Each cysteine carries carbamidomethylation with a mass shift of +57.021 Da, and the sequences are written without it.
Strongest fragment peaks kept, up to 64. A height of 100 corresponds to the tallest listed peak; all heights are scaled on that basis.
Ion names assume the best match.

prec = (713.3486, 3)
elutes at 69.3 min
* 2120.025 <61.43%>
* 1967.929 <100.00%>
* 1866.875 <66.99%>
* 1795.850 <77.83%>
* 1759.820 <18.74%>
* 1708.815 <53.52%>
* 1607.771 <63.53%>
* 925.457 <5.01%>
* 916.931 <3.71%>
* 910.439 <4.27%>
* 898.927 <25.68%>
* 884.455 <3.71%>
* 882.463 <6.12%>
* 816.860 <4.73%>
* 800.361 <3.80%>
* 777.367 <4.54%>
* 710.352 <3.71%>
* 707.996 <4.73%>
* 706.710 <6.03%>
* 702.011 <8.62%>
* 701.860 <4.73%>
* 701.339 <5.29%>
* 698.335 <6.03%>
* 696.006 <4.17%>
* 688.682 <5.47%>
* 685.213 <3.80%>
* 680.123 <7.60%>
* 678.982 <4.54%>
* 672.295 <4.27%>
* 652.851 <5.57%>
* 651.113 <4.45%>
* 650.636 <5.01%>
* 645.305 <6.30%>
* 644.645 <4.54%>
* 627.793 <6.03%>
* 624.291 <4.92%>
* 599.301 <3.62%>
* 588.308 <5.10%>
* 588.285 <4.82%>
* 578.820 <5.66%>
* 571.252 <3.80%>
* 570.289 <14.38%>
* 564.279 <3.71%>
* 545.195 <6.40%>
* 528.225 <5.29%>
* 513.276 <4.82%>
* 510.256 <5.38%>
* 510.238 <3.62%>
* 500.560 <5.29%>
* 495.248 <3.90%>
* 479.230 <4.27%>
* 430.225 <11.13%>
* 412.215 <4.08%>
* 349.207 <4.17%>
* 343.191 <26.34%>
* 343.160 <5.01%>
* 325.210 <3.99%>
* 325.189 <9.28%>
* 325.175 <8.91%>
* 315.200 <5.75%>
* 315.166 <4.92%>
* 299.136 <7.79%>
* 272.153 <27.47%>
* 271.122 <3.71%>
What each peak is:
315.200,a_4
325.189,b_4-H2O
343.191,b_4
349.207,y_3
412.215,b_5-H2O
430.225,b_5
495.248,y_4-NH3
510.256,y_9 2+
513.276,b_6-H2O
570.289,b_7-H2O
588.308,b_7
652.851,y_12 2+
698.335,y_6
701.339,b_8-H2O
701.860,y_13-NH3 2+
710.352,y_13 2+
882.463,y_8
1607.771,y_15
1708.815,y_16
1795.850,y_17
1866.875,y_18
1967.929,y_19
What it could be:
- GLTASTGMDALTHAIEGYTTK: near certain, 99%
Modified residues: none; Elemental formula: C91H148N24O33S; Calculated mass: 2137.0361 Da; Error: -5.7 ppm; Explained intensity: 60%; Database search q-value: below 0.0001; Measured neutral mass: 2137.024 Da

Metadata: The digestion used trypsin.